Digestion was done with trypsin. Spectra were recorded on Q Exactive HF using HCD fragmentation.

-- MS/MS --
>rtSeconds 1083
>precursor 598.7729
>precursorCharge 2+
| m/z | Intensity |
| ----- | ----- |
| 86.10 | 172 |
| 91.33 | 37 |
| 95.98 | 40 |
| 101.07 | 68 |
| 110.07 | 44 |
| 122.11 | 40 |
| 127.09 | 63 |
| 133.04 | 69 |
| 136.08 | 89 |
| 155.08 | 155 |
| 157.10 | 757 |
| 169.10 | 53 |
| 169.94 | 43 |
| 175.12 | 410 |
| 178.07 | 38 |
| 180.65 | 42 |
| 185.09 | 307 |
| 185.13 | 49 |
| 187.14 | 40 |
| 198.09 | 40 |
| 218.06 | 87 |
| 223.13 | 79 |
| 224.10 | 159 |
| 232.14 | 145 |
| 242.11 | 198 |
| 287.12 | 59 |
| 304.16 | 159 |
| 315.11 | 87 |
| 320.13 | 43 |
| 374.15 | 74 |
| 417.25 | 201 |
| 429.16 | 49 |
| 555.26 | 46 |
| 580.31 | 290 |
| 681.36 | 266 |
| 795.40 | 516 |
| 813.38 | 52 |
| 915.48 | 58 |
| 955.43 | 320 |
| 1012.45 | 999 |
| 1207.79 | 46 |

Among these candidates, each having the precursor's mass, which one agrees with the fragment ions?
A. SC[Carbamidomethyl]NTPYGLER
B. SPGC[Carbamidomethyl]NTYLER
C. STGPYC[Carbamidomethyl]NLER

B fits best. Matched b and y ions per candidate: 4 for A, 11 for B and 4 for C.

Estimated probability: 0.99
Identified fragments: 175.12 y1, 304.16 y2, 417.25 y3, 580.31 y4, 681.36 y5, 795.40 y6, 955.43 y7, 1012.45 y8, 555.26 y9 2+, 185.09 b2, 242.11 b3, 224.10 b3-H2O, 157.10 a2, 127.09 PG-CO internal, 155.08 PG internal, 218.06 GC[Carbamidomethyl] internal, 315.11 PGC[Carbamidomethyl] internal, 429.16 PGC[Carbamidomethyl]N internal, 86.10 immonium L/I, 133.04 immonium C(cam), 136.08 immonium Y